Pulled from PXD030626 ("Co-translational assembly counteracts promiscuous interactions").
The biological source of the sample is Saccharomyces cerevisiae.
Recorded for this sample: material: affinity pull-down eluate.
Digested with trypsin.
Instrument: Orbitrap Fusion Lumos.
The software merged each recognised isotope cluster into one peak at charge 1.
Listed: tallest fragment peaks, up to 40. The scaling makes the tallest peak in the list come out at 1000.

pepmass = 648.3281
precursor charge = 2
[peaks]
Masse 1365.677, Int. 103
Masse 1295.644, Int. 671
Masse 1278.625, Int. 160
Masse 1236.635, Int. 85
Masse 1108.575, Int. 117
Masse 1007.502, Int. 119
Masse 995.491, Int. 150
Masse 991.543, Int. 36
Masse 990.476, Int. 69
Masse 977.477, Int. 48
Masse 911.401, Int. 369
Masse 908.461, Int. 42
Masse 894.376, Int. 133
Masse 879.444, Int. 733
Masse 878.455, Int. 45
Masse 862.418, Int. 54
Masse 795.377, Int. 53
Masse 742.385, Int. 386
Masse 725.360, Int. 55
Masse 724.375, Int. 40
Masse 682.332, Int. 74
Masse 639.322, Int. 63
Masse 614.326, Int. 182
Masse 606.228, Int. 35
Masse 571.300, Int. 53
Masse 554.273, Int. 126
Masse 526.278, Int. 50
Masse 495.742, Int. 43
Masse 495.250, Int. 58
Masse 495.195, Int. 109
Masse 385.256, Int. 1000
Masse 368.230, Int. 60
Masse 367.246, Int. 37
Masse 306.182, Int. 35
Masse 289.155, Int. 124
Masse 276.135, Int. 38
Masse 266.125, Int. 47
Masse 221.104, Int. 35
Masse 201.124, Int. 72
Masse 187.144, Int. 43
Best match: (fo)-LFQHQNDPLR [high]
Theoretical neutral mass: 1294.6418 Da | Precursor error: -0.1 ppm | Explained intensity: 81% | Backbone bonds with an ion: 5 of 9 | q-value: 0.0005 | Protein match: Coatomer subunit gamma (SEC21, P32074) | Residues: 73-82 | Observed mass: 1294.642 Da | Residues whose order the peaks leave open: L1-F2, N6-D7, P8-R10
Matched peaks: 266.125 int(QH), 276.135 int(FQ), 289.155 b2, 367.246 y3-H2O, 368.230 y3-NH3, 385.256 y3, 495.195 int(HQND), 495.250 y8-H2O++, 495.742 y8-NH3++, 526.278 a4, 554.273 b4, 614.326 y5, 639.322 precursor-H2O++, 682.332 b5, 724.375 y6-H2O, 725.360 y6-NH3, 742.385 y6, 862.418 y7-NH3, 879.444 y7, 894.376 b7-NH3, 911.401 b7, 990.476 y8-NH3, 1007.502 y8, 1295.644 precursor